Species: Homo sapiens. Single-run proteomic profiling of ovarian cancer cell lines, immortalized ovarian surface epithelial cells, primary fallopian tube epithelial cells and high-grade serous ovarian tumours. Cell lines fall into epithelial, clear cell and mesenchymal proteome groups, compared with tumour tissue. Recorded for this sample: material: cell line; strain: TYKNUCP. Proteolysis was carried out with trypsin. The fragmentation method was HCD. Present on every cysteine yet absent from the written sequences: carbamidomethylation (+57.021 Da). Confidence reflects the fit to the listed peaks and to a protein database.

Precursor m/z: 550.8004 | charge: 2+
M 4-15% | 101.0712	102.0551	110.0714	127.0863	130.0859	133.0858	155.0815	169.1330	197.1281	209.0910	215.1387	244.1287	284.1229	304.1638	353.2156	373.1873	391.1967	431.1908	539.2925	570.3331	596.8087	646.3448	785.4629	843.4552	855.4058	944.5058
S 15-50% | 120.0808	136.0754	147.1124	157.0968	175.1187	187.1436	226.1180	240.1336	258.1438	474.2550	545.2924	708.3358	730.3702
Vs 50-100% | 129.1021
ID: (carb)-ITIGQAPTEK
How sure: confident
Monoisotopic mass: 1099.5873 Da | Share of listed intensity explained: 60% | Species: Homo sapiens
Identified fragments: {"101.07": "immonium Q", "102.06": "immonium E", "129.10": "a1", "130.09": "y1-NH3", "147.11": "y1", "157.10": "b1", "187.14": "TI-CO internal", "197.13": "TI-H2O internal", "215.14": "TI internal", "240.13": "b2-H2O", "258.14": "b2", "353.22": "b3-H2O", "474.26": "y4", "545.29": "y5", "730.37": "y7", "843.46": "y8", "944.51": "y9"}